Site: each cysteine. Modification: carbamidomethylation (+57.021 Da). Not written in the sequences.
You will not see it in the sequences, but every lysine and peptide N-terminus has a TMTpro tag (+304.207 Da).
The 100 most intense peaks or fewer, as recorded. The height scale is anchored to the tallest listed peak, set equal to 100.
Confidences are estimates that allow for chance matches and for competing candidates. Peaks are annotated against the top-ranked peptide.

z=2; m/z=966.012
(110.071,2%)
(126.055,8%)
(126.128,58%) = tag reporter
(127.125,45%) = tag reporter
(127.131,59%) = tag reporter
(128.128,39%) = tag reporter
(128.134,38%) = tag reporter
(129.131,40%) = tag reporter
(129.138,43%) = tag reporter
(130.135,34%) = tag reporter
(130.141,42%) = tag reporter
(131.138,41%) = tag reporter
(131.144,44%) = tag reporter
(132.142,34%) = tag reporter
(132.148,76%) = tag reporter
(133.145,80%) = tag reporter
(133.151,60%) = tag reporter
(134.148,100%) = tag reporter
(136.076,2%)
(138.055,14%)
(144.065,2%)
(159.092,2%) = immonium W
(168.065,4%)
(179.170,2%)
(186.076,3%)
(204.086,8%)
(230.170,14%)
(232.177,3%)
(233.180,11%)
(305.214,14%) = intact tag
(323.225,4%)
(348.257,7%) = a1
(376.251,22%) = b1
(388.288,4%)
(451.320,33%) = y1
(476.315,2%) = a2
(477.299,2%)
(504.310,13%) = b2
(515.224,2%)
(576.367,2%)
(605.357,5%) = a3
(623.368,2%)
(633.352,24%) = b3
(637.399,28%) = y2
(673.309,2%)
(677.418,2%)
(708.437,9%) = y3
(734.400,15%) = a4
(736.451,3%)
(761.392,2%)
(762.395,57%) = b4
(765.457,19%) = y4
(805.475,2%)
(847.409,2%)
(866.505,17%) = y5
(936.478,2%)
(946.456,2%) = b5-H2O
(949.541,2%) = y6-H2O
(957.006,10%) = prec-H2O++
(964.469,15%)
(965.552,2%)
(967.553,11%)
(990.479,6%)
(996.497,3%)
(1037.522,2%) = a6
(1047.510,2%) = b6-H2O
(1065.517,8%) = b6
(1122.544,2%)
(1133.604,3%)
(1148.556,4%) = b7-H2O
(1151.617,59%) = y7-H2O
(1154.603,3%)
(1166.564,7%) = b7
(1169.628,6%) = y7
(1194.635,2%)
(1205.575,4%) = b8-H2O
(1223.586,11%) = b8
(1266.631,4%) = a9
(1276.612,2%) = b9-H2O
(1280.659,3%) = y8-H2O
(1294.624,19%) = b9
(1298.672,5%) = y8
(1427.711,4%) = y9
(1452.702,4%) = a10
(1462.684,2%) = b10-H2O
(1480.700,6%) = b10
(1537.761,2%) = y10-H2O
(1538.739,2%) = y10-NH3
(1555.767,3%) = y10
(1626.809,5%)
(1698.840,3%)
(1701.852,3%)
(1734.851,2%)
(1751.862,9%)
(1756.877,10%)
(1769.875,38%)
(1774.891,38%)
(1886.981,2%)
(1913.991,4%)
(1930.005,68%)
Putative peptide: AQEEW[Oxidation]TTGAWK (fair, 75%)

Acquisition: The biological material was derived from Rattus norvegicus. Cleavage enzyme: trypsin. Measured on Q Exactive HF.